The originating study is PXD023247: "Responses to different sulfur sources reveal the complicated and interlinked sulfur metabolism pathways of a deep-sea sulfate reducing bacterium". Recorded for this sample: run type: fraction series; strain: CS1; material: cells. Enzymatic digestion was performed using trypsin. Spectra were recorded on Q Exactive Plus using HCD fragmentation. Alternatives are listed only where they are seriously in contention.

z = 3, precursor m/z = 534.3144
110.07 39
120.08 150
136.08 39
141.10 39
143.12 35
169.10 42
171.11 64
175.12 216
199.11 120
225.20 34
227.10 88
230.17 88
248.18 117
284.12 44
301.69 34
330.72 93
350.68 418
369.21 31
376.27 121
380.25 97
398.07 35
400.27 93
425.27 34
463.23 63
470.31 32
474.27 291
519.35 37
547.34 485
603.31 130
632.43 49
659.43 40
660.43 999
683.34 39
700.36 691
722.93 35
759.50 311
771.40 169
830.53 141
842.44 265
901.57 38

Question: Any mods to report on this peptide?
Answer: Yes, specifically a TMT 6/10/11-plex tag on the N-terminus.

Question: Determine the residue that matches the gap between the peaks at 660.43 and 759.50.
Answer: Gap 99.07: valine (V), residue mass 99.07.

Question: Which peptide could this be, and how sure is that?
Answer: [+229.1629]-GLFLVAAPEGIER
Confidence: confident
Other contenders: none in contention

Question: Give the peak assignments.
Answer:
mz,ion
660.43,b4+
700.36,y6+
547.34,b3+
350.68,y6++
759.50,b5+
474.27,y4+
842.44,y8+
175.12,y1+
771.40,y7+
120.08,immonium F
830.53,b6+
603.31,y5+
199.11,int PE-CO
400.27,b2+
230.17,cleaved tag
227.10,int PE
171.11,int VA
632.43,a4+
284.12,int PEG
169.10,int AP
141.10,int AP-CO
683.34,y6-NH3+
901.57,b7+
519.35,a3+
143.12,int VA-CO

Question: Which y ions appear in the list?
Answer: y1, y4, y5, y6, y7 and y8.

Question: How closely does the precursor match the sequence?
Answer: From the calculated m/z, 534.3135, an error of +1.6 ppm follows.

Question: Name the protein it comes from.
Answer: Uracil phosphoribosyltransferase (upp, A0A6P1ZEZ9), residues 155 to 167.

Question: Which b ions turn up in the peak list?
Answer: b2, b3, b4, b5, b6 and b7.